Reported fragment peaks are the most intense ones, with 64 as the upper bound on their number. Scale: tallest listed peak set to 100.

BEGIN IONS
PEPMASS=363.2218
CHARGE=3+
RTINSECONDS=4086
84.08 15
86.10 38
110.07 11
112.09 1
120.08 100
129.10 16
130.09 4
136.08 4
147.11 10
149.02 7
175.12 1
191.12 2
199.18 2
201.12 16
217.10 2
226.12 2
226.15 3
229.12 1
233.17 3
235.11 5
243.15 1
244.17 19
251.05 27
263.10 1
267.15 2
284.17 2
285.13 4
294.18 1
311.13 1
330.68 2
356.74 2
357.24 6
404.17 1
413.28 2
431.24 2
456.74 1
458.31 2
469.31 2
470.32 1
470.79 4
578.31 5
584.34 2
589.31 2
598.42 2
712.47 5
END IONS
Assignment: FDINKLLPK - 99%
Mods: none; Calculated mass: 1086.6437 Da; Mass error: -0.1 ppm; Matched intensity: 74%; Bonds covered: 7 of 8; Neutral mass: 1086.644 Da; Order taken from the database: K5-L6
Annotated peaks: {"imm. K-NH3": 84.08, "imm. L/I": 86.10, "imm. F": 120.08, "y1-H2O": 129.10, "y1-NH3": 130.09, "y1": 147.11, "DI-CO internal": 201.12, "y2-H2O": 226.15, "DI internal": 229.12, "a2": 235.11, "NK internal": 243.15, "y2": 244.17, "b2": 263.10, "y6^2+": 356.74, "y3": 357.24, "y7^2+": 413.28, "INKL internal": 469.31, "y8^2+": 470.79, "y5": 598.42, "y6": 712.47}

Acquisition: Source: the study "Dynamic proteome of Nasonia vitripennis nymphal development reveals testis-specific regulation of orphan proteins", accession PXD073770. The biological material was derived from Nasonia vitripennis. Protease used: trypsin. Measurements were performed with Q Exactive HF as the instrument.